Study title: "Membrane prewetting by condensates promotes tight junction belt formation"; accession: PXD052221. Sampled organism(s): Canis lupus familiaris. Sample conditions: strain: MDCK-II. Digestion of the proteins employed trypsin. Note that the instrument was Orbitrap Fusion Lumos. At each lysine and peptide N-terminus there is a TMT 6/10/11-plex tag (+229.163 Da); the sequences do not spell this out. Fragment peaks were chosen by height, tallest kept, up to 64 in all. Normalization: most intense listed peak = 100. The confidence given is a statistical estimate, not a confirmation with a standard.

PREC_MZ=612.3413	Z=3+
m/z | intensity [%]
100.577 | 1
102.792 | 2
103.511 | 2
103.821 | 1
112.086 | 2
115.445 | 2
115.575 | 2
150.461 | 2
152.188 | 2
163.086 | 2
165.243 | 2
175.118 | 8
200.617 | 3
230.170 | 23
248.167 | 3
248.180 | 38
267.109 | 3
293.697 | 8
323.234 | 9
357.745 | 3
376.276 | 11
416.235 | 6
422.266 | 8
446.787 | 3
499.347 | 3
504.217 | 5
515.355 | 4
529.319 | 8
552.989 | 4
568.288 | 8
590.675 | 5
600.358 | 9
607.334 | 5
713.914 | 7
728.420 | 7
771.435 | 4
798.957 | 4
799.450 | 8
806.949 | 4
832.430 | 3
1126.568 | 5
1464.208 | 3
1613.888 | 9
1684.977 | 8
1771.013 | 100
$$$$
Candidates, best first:
- DAIAQAEM(ox)DLKR | 99%
Molecular formula: C72[13C]8H137N19[15N]2O25S; Calculated monoisotopic mass: 1834.0024 Da; Explained intensity: 23%; Bond coverage: 7 of 11; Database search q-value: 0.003; Protein match: Calcium uniporter protein (MCU, A0A8C0MXD8); Position in protein: 321-332; Taxon: Canis lupus
Annotated peaks: 112.086 [R-NH3 immonium] | 175.118 [y1] | 230.170 [intact tag] | 323.234 [y3++] | 416.235 [b2] | 515.355 [y2-NH3] | 529.319 [b3] | 600.358 [b4] | 728.420 [b5] | 799.450 [b6]